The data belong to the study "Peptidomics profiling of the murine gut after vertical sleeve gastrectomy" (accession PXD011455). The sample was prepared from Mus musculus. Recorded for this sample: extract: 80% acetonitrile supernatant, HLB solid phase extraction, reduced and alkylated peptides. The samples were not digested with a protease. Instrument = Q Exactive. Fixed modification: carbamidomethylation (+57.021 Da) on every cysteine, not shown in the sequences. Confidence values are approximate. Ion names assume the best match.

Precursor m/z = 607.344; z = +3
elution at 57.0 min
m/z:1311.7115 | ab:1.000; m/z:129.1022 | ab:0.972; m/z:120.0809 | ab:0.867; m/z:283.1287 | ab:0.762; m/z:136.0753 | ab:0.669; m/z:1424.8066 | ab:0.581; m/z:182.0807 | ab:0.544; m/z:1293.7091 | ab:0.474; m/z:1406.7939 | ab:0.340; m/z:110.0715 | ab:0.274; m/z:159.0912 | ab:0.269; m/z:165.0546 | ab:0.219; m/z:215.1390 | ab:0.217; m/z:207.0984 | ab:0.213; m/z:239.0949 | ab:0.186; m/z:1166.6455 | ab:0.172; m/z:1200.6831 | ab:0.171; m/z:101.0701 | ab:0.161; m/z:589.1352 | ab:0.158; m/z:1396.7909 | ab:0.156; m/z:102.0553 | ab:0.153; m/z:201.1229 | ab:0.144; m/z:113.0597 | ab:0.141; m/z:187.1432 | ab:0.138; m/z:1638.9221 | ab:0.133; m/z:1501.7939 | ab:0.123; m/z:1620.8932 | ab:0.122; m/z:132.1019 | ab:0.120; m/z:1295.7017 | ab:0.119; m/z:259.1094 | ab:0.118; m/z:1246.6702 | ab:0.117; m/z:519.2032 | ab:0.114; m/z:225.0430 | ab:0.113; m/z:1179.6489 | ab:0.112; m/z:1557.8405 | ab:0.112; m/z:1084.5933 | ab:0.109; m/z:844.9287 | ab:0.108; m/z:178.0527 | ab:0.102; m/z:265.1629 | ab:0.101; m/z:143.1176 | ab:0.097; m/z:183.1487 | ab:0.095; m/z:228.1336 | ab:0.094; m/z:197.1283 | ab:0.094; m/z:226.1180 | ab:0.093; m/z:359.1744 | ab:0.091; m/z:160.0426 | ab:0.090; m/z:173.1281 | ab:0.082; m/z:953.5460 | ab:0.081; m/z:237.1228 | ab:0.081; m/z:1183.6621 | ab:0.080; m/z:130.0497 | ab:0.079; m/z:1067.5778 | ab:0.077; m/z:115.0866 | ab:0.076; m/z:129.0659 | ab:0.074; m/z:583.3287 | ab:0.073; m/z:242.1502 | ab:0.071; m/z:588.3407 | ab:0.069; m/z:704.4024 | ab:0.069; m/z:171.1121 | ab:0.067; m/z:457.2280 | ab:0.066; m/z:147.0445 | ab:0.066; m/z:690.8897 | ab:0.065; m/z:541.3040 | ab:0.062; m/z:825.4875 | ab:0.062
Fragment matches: 182.0807 (y1 +Y); 283.1287 (y2 +T); 825.4875 (b7); 953.5460 (b9 +GA); 1084.5933 (b10 +M); 1183.6621 (b11 +V); 1311.7115 (b12 +Q); 1424.8066 (b13 +I); 1638.9221 (b15 +IT); 1067.5778 (b10-NH3); 1166.6455 (b11-NH3); 583.3287 (b11-H2O++); 1293.7091 (b12-H2O); 1406.7939 (b13-H2O); 704.4024 (b13-NH3++); 1620.8932 (b15-H2O); 101.0701 (a1); 129.0659 (internal GA); 187.1432 (internal IT-CO); 197.1283 (internal IT-H2O); 215.1390 (internal IT); 228.1336 (internal VQ); 242.1502 (internal QI); 359.1744 (internal MVQ); 102.0553 (imm E); 136.0753 (imm Y)
Top hit: QEARKIVGAMVQIITY - firm
Elemental formula: C81H138N22O23S
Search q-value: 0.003
Organism: Mus musculus
Observed mass: 1819.010 Da